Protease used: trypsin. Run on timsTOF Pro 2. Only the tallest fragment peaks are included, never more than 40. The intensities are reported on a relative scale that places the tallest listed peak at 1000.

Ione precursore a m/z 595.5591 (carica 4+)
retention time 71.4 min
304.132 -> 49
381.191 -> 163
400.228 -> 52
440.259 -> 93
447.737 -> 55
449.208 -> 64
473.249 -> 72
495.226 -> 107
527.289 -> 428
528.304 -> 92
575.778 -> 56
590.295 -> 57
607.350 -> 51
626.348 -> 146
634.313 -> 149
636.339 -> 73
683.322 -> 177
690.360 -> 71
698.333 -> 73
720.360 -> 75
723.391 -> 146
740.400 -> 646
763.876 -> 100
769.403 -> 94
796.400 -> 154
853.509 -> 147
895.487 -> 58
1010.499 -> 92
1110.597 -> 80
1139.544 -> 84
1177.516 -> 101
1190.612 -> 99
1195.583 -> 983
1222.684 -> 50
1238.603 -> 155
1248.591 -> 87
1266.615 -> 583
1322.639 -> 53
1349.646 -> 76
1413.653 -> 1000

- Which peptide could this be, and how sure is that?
  * EYRPHLVDQGAM[+15.9949]LLNVSGHVK [0.99]

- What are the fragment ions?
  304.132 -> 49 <?>
381.191 -> 163 <?>
400.228 -> 52 <?>
440.259 -> 93 <y(4)>
447.737 -> 55 <?>
449.208 -> 64 <b(3)>
473.249 -> 72 <?>
495.226 -> 107 <?>
527.289 -> 428 <y(5)>
528.304 -> 92 <?>
575.778 -> 56 <?>
590.295 -> 57 <?>
607.350 -> 51 <?>
626.348 -> 146 <y(6)>
634.313 -> 149 <?>
636.339 -> 73 <?>
683.322 -> 177 <b(5)>
690.360 -> 71 <?>
698.333 -> 73 <b(12)-H2O++>
720.360 -> 75 <?>
723.391 -> 146 <?>
740.400 -> 646 <y(7)>
763.876 -> 100 <b(13)++>
769.403 -> 94 <?>
796.400 -> 154 <b(6)>
853.509 -> 147 <?>
895.487 -> 58 <b(7)>
1010.499 -> 92 <b(8)>
1110.597 -> 80 <?>
1139.544 -> 84 <?>
1177.516 -> 101 <?>
1190.612 -> 99 <?>
1195.583 -> 983 <b(10)>
1222.684 -> 50 <?>
1238.603 -> 155 <?>
1248.591 -> 87 <b(11)-H2O>
1266.615 -> 583 <b(11)>
1322.639 -> 53 <?>
1349.646 -> 76 <b(12)-CH4SO>
1413.653 -> 1000 <b(12)>

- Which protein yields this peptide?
  Protein-glutamine gamma-glutamyltransferase K (TGM1, P22735), residues 654 to 674.